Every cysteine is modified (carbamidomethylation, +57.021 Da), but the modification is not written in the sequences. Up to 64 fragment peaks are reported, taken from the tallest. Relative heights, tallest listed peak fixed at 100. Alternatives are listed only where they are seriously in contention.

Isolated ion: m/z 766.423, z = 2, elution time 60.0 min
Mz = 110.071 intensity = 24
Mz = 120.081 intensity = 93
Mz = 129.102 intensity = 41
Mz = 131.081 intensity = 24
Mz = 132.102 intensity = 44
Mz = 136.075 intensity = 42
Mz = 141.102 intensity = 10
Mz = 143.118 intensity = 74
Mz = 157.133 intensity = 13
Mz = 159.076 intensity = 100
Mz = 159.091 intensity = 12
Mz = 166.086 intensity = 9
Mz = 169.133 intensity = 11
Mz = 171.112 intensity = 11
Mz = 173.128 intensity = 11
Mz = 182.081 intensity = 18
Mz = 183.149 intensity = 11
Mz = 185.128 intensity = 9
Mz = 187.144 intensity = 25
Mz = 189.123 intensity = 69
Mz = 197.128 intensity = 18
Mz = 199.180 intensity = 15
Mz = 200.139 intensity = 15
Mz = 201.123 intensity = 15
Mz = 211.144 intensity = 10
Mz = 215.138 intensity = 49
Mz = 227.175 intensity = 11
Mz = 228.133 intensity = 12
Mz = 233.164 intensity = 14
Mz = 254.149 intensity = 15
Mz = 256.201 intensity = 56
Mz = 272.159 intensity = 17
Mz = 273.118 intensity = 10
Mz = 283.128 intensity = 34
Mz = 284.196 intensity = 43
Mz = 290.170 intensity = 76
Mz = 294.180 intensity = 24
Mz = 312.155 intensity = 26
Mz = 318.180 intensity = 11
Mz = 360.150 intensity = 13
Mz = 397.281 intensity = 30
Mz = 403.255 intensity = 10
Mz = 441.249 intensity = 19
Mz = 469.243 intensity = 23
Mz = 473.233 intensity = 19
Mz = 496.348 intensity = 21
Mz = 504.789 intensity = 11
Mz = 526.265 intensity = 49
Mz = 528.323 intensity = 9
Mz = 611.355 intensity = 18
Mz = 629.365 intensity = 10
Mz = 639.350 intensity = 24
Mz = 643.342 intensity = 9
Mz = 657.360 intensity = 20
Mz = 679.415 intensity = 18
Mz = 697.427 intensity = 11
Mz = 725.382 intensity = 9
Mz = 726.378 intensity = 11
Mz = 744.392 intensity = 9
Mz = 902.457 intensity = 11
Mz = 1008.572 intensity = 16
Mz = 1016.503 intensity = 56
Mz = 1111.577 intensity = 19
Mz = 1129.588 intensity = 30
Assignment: EPLFGISTGNIITGL
Assignment confidence: 0.50
Lower-ranked matches: EPLFGISTGNLITGL 0.50
Measured neutral mass: 1530.831 Da
Fragment assignments under the best match: {"120.081": "immonium F", "132.102": "y(1)", "171.112": "y(2)-18", "189.123": "y(2)", "272.159": "y(3)-18", "273.118": "int TGN", "290.170": "y(3)", "318.180": "int LFG", "360.150": "int STGN", "403.255": "y(4)", "469.243": "b(4)-18", "526.265": "b(5)-18", "629.365": "a(6)", "639.350": "b(6)-18", "657.360": "b(6)", "726.378": "b(7)-18", "744.392": "b(7)", "902.457": "b(9)", "1016.503": "b(10)", "1111.577": "b(11)-18", "1129.588": "b(11)"}

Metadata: Recorded for this sample: material: liver. Proteins were digested with trypsin. The experiment used HCD for fragmentation.